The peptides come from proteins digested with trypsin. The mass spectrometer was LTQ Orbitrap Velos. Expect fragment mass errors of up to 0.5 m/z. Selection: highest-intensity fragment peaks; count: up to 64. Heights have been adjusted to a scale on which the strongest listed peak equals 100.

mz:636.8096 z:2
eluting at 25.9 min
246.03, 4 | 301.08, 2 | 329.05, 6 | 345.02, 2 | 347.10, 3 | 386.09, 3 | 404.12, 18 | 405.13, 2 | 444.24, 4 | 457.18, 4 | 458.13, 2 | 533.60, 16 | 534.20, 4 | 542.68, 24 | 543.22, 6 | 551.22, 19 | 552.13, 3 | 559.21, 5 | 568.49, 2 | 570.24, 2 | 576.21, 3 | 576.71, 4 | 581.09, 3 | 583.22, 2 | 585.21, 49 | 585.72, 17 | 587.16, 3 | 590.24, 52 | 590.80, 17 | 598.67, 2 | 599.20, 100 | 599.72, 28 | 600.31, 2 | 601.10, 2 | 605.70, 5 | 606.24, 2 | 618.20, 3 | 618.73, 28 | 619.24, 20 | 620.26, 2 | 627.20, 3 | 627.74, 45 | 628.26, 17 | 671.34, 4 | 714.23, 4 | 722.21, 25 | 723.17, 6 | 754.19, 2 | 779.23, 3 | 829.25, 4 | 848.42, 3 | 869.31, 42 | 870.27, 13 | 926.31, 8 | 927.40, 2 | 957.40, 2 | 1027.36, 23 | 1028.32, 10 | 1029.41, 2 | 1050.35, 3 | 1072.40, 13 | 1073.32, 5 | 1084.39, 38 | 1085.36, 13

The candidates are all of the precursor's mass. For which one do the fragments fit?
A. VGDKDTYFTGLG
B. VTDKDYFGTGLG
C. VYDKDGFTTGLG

B. Matches (b and y ions) = 10 for A, 18 for B and 8 for C.

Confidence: very high
Assigned peaks: b11++ at 599.20 | b11-H2O++ at 590.24 | precursor-H2O++ at 627.74 | b7+ at 869.31 | b10+ at 1084.39 | b6+ at 722.21 | b10++ at 542.68 | b9+ at 1027.36 | y6+ at 551.22 | y5+ at 404.12 | b10+ 13C at 1085.36 | b7+ 13C at 870.27 | y10+ at 1072.40 | b9+ 13C at 1028.32 | b8+ at 926.31 | b6+ 13C at 723.17 | y4-H2O+ at 329.05 | y10+ 13C at 1073.32 | b5+ at 559.21 | y7+ at 714.23 | y3+ at 246.03 | y8+ at 829.25 | b4+ at 444.24 | y6+ 13C at 552.13 | y4+ at 347.10 | y11++ at 587.16 | y5-H2O+ at 386.09 | y5+ 13C at 405.13 | b8+ 13C at 927.40 | y9+ at 957.40